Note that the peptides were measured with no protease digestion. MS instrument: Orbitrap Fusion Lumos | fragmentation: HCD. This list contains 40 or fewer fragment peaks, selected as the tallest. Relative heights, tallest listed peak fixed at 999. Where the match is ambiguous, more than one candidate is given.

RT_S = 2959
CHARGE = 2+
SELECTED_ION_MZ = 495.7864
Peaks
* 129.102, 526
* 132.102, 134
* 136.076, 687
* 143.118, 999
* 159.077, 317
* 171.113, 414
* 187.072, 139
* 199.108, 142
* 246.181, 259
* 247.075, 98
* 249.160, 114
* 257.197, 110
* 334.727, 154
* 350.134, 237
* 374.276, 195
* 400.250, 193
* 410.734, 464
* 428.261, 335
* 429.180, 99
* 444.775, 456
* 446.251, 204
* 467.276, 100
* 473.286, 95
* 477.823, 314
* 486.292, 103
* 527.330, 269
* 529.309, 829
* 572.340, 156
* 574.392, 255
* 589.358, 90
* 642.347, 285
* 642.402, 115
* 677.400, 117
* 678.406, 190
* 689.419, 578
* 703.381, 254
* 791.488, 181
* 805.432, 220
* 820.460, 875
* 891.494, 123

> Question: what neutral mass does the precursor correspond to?
M = (m/z − 1.00728) × 2 = 989.558 Da.

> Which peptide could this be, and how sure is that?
{"GLMDTVKKV": 0.99}

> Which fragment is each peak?
143.118 → a2
820.460 → y7
689.419 → y6
410.734 → y7++
171.113 → b2
246.181 → y2
574.392 → y5
374.276 → y3
467.276 → y8++